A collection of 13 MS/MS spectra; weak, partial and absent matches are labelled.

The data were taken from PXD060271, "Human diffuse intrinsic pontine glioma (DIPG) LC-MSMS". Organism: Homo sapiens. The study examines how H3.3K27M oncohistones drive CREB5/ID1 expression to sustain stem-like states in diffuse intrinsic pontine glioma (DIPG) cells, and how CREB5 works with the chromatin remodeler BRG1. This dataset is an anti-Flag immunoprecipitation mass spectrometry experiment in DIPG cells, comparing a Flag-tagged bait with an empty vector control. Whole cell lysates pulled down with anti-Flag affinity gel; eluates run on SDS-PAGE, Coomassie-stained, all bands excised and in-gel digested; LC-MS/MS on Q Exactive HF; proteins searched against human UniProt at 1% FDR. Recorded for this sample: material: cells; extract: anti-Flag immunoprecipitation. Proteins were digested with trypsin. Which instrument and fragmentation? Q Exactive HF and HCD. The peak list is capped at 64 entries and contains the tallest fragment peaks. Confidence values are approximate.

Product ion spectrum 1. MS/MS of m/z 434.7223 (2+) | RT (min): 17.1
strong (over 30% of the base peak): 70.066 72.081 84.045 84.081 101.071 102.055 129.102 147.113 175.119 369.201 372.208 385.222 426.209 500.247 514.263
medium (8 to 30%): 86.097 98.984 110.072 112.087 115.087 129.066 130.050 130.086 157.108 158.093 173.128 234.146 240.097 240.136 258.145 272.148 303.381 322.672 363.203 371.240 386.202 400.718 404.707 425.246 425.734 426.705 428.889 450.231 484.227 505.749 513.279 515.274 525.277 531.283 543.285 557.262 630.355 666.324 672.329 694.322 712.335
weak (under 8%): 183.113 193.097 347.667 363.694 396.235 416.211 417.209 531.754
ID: unknown

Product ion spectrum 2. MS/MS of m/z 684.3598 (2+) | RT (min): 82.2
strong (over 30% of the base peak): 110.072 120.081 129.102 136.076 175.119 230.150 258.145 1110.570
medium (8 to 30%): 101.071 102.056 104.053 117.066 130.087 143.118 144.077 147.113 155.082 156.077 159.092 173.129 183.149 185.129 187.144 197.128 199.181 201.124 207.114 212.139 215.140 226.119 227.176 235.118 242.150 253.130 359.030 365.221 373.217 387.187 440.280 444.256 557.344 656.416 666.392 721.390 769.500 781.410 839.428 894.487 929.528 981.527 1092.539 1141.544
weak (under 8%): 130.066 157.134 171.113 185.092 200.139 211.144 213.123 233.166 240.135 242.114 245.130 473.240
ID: not identified

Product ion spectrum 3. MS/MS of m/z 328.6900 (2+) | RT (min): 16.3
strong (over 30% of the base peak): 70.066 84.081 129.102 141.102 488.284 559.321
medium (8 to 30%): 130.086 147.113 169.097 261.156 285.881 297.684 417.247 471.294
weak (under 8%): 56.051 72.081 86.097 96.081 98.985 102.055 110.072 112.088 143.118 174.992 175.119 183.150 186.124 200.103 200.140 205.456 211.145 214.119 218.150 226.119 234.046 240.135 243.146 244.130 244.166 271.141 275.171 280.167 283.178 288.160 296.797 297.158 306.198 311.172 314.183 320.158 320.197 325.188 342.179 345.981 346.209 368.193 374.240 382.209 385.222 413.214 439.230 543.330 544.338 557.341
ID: PAAAAGAK (confidence 0.90)
Backbone bonds with an ion: 7 of 7
Fragment ions:
| m/z | ion |
|---|---|
| 70.066 | immonium P |
| 84.081 | immonium K-NH3 |
| 141.102 | a2 |
| 559.321 | y7 |
| 129.102 | y1-H2O |
| 488.284 | y6 |
| 169.097 | b2 |
| 147.113 | y1 |
| 130.086 | y1-NH3 |
| 417.247 | y5 |
| 346.209 | y4 |
| 275.171 | y3 |
| 240.135 | b3 |
| 218.150 | y2 |
| 311.172 | b4 |
| 439.230 | b6 |
| 271.141 | internal-AAAG |
| 280.167 | y7^2 |
| 200.140 | y2-H2O |
| 214.119 | internal-AAA |
| 382.209 | b5 |
| 200.103 | internal-AAG |
| 283.178 | a4 |

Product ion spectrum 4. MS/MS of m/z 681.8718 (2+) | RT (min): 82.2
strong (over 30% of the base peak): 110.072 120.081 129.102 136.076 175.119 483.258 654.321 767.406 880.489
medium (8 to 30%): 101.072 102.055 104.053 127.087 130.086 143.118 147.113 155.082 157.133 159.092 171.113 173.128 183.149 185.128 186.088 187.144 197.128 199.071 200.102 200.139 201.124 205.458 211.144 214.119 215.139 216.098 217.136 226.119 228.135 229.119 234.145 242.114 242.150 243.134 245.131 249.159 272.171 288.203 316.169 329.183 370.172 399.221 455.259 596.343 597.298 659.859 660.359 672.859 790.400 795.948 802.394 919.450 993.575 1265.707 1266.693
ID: unidentified

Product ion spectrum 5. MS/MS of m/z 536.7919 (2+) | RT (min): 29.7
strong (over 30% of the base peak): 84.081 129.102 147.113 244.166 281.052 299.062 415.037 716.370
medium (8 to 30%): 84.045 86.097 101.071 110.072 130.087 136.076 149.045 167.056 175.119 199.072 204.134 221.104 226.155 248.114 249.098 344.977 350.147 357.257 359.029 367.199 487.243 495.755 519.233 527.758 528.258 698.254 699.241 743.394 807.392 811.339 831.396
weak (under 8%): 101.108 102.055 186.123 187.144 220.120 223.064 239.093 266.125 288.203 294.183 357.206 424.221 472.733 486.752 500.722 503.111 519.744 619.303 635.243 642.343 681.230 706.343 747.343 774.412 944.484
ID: KLDPAQSASR (confidence 0.85)
Backbone bonds with an ion: 4 of 9; From protein: Spectrin alpha chain, non-erythrocytic 1 (SPTAN1, Q13813)
Fragment ions:
| m/z | ion |
|---|---|
| 84.081 | immonium K-NH3 |
| 716.370 | y7 |
| 86.097 | immonium L/I |
| 175.119 | y1 |
| 831.396 | y8 |
| 84.045 | immonium Q-NH3 |
| 101.071 | immonium Q |
| 101.108 | a1 |
| 266.125 | y5-NH3^2 |
| 944.484 | y9 |

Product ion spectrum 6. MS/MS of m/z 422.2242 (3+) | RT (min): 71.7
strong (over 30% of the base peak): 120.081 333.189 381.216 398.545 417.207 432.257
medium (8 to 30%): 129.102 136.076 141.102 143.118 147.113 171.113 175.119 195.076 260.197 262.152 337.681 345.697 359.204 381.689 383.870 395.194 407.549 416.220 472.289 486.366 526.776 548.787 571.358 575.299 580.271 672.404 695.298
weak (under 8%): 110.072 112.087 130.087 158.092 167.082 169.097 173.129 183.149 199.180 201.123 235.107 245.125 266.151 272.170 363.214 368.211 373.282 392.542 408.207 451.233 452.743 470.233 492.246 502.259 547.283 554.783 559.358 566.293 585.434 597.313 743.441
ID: unknown

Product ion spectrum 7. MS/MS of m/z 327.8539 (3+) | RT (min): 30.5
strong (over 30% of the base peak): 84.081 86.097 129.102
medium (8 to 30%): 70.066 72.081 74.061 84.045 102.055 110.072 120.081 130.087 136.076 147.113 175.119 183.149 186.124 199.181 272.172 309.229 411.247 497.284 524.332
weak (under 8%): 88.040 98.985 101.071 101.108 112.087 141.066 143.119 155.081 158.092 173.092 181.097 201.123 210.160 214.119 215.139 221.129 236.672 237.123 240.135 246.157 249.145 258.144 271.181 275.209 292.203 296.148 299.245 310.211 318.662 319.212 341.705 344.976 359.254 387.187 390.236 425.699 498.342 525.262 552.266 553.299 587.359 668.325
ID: unknown

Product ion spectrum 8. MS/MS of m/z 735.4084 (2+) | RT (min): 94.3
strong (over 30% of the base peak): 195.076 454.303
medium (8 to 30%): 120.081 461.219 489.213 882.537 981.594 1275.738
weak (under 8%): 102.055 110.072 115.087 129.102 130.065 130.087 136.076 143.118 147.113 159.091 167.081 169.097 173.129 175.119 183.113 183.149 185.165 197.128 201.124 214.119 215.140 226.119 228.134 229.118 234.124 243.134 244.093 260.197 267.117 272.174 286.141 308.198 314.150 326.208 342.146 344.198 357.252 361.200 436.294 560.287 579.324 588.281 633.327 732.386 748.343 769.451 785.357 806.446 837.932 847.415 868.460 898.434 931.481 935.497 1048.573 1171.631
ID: no confident match

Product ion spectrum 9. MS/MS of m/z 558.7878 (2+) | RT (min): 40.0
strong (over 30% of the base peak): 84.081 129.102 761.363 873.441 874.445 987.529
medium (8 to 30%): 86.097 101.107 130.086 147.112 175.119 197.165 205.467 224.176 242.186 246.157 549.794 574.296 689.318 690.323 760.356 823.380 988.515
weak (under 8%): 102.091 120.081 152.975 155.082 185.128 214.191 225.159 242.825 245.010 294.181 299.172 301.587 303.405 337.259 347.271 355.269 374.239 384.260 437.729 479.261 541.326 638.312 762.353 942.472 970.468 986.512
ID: no reliable match

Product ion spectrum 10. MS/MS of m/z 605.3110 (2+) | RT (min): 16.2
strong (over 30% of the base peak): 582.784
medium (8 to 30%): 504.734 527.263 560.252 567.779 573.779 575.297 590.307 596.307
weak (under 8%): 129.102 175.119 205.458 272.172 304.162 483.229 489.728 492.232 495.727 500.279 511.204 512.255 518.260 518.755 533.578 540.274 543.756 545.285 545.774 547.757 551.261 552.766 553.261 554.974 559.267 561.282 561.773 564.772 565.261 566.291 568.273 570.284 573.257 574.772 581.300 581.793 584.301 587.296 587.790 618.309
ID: unknown

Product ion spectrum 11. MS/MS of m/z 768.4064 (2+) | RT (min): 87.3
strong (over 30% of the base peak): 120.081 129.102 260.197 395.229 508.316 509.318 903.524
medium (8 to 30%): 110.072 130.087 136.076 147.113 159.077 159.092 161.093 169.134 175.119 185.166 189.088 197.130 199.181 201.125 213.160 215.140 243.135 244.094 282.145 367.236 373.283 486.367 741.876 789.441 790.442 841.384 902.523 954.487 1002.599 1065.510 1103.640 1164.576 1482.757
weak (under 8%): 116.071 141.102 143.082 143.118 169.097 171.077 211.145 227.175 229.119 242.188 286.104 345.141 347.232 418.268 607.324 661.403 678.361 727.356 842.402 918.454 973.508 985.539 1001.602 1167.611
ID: not identified

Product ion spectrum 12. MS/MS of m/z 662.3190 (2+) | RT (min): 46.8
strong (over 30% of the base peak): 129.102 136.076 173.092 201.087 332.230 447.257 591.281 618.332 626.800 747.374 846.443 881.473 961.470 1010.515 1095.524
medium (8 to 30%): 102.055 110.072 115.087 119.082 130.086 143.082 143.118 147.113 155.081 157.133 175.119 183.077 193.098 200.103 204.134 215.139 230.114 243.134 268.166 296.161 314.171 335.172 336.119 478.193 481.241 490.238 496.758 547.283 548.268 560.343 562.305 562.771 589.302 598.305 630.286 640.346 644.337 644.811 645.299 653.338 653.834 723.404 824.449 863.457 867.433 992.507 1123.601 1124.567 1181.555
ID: unknown

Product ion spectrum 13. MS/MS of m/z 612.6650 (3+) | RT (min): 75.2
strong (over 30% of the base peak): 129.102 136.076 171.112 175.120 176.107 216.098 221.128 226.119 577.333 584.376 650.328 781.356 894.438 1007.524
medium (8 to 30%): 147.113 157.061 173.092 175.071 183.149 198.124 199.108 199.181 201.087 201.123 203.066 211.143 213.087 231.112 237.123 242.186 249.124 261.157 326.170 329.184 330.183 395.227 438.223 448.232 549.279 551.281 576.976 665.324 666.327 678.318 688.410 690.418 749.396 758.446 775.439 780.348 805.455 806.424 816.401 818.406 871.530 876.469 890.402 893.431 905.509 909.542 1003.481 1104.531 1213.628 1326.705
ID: unassigned